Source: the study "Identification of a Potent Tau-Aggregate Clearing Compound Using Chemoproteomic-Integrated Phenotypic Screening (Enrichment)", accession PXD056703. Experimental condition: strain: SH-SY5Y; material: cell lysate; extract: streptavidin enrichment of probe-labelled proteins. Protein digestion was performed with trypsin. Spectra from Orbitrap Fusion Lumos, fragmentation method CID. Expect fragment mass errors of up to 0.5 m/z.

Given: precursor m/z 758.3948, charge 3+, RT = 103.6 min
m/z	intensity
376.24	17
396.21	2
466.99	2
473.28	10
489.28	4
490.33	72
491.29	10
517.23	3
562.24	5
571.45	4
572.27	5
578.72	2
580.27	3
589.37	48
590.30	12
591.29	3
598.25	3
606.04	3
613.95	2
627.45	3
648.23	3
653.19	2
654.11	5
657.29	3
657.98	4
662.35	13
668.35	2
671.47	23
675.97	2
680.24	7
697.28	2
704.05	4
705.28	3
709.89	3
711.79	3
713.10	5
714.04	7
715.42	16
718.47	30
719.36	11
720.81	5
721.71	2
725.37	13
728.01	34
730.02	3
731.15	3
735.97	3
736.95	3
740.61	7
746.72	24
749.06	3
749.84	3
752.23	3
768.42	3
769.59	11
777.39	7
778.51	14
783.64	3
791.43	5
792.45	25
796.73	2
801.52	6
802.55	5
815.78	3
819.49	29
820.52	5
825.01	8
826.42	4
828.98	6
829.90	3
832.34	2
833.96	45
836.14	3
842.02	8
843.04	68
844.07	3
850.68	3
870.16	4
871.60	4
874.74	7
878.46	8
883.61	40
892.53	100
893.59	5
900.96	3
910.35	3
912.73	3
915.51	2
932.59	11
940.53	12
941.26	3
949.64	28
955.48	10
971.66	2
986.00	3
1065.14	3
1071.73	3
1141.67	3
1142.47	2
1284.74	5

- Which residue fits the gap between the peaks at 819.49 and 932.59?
  The difference is 113.10, which corresponds to leucine or isoleucine (L/I), residue mass 113.08.

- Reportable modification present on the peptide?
  Yes. To be listed: a TMT 6/10/11-plex tag on K20.

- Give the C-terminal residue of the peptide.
  K, lysine.

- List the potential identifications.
  SGGGGDIHQGFQSLLTEVNK(tmt), probability 0.99

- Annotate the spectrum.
  376.24 (y1), 490.33 (y2), 589.37 (y3), 718.47 (y4), 819.49 (y5), 932.59 (y6), 1065.14 (y18(2+)), 671.47 (b14(2+)), 728.01 (b15(2+)), 778.51 (b16(2+)), 843.04 (b17(2+)), 892.53 (b18(2+)), 949.64 (b19(2+)), 473.28 (y2-17), 801.52 (y5-18), 915.51 (y6-17), 662.35 (b14-18(2+)), 769.59 (b16-18(2+)), 833.96 (b17-18(2+)), 883.61 (b18-18(2+)), 940.53 (b19-18(2+)), 491.29 (y2 iso1), 590.30 (y3 iso1), 719.36 (y4 iso1), 820.52 (y5 iso1)

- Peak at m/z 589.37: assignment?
  m/z: 589.37 | Ion: y3 | Description: the last 3 residues (VNK), charge 1+

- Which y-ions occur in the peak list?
  y1, y2, y3, y4, y5, y6 and y18.

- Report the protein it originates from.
  Serpin B6 (SERPINB6, P35237), residues 62 to 81.

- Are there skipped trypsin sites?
  None.